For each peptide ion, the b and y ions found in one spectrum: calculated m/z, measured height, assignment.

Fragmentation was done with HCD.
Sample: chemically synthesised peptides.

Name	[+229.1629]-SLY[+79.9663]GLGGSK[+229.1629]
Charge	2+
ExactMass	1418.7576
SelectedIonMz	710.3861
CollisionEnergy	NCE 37
peak         质荷比          相对强度         归属
1            317.202      999          b1
2            376.276      480          y1
3            430.286      569          b2
4            463.308      250          y2
5            520.329      350          y3
6            552.289      20           y8 2+
7            577.351      789          y4
8            673.316      280          b3
9            690.435      180          y5
10           730.337      190          b4
11           747.456      500          y6
12           843.422      190          b5
13           900.443      110          b6
14           957.464      80           b7
15           990.486      180          y7
16           1044.496     50           b8
17           1103.570     160          y8
$$$$

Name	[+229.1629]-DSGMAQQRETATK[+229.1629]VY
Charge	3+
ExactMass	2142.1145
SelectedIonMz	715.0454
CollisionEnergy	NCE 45
peak         质荷比          相对强度         归属
1            182.081      70           y1
2            281.150      30           y2
3            345.197      779          b1
4            432.229      250          b2
5            489.251      819          b3
6            552.277      80           b8 2+
7            616.798      30           b9 2+
8            620.291      999          b4
9            638.407      130          y3
10           667.322      20           b10 2+
11           691.328      509          b5
12           702.841      20           b11 2+
13           753.364      40           b12 2+
14           810.492      80           y5
15           819.387      250          b6
16           899.970      50           y14 2+
17           911.540      50           y6
18           947.445      90           b7
19           1040.583     50           y7
20           1232.589     20           b9
21           1333.637     10           b10
22           1505.722     20           b12
$$$$

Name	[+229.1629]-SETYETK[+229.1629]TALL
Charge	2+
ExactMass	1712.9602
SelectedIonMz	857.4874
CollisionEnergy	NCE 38
peak         质荷比          相对强度         归属
1            245.186      90           y2
2            317.202      689          b1
3            446.245      999          b2
4            547.292      639          b3
5            649.356      579          b7 2+
6            699.390      220          y10 2+
7            699.879      979          b8 2+
8            710.356      440          b4
9            735.398      899          b9 2+
10           774.529      250          y5
11           791.940      340          b10 2+
12           839.398      739          b5
13           875.576      410          y6
14           940.446      250          b6
15           1004.619     140          y7
16           1167.682     140          y8
17           1268.730     100          y9
18           1397.773     80           y10
19           1398.752     110          b8
$$$$

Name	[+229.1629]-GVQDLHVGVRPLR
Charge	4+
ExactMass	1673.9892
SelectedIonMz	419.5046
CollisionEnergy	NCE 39
peak         质荷比          相对强度         归属
1            175.119      320          y1
2            193.132      20           y3 2+
3            271.182      30           y4 2+
4            287.192      370          b1
5            288.203      50           y2
6            311.863      410          y8 3+
7            320.716      20           y5 2+
8            349.227      420          y6 2+
9            349.558      40           y9 3+
10           385.256      320          y3
11           386.260      629          b2
12           398.761      999          y7 2+
13           440.248      30           b6 2+
14           467.291      579          y8 2+
15           514.319      200          b3
16           518.293      10           b8 2+
17           523.833      170          y9 2+
18           541.357      80           y4
19           581.346      90           y10 2+
20           629.346      829          b4
21           640.425      50           y5
22           645.375      30           y11 2+
23           645.878      20           b10 2+
24           697.447      60           y6
25           742.430      80           b5
26           796.515      30           y7
$$$$

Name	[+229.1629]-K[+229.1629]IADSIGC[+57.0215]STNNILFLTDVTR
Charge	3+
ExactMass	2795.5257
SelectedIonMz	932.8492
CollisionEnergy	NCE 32
peak         质荷比          相对强度         归属
1            175.119      80           y1
2            276.167      60           y2
3            294.218      30           b1 2+
4            350.760      40           b2 2+
5            375.235      210          y3
6            386.278      70           b3 2+
7            443.792      759          b4 2+
8            487.308      300          b5 2+
9            490.262      90           y4
10           543.850      280          b6 2+
11           572.361      210          b7 2+
12           587.428      50           b1
13           591.310      230          y5
14           652.376      320          b8 2+
15           695.892      250          b9 2+
16           700.512      30           b2
17           704.394      320          y6
18           746.416      210          b10 2+
19           771.549      30           b3
20           803.437      420          b11 2+
21           851.462      649          y7
22           860.459      999          b12 2+
23           886.576      140          b4
24           917.001      649          b13 2+
25           964.546      899          y8
26           973.543      340          b14 2+
27           1047.077     120          b15 2+
28           1077.630     200          y9
29           1086.692     110          b6
30           1103.619     40           b16 2+
31           1143.714     70           b7
32           1154.143     10           b17 2+
33           1191.673     170          y10
34           1211.656     40           b18 2+
35           1303.744     50           b8
36           1305.716     140          y11
37           1311.714     40           b20 2+
38           1390.776     40           b9
39           1406.764     100          y12
40           1491.824     20           b10
41           1493.796     90           y13
42           1605.867     10           b11
43           1653.827     30           y14
44           1710.848     70           y15
45           1910.964     40           y17
$$$$

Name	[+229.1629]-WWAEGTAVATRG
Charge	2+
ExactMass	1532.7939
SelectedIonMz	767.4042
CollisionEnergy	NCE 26
peak         质荷比          相对强度         归属
1            404.225      60           y4
2            416.250      649          b1
3            574.331      120          y6
4            602.329      270          b2
5            673.366      220          b3
6            729.888      549          b11 2+
7            732.400      490          y8
8            802.409      280          b4
9            861.442      270          y9
10           932.480      529          y10
11           960.478      120          b6
12           1031.515     230          b7
13           1118.559     999          y11
14           1130.583     250          b8
15           1201.620     130          b9
$$$$

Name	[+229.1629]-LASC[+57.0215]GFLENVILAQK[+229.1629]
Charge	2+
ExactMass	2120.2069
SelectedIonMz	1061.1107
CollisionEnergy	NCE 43
peak         质荷比          相对强度         归属
1            343.254      999          b1
2            376.276      679          y1
3            414.291      659          b2
4            501.323      350          b3
5            504.334      430          y2
6            575.371      500          y3
7            661.354      250          b4
8            688.456      350          y4
9            718.376      529          b5
10           801.540      150          y5
11           865.444      579          b6
12           900.608      50           y6
13           978.528      230          b7
14           1014.651     40           y7
15           1107.571     210          b8
16           1143.693     30           y8
17           1221.614     300          b9
18           1320.682     100          b10
19           1433.766     20           b11
$$$$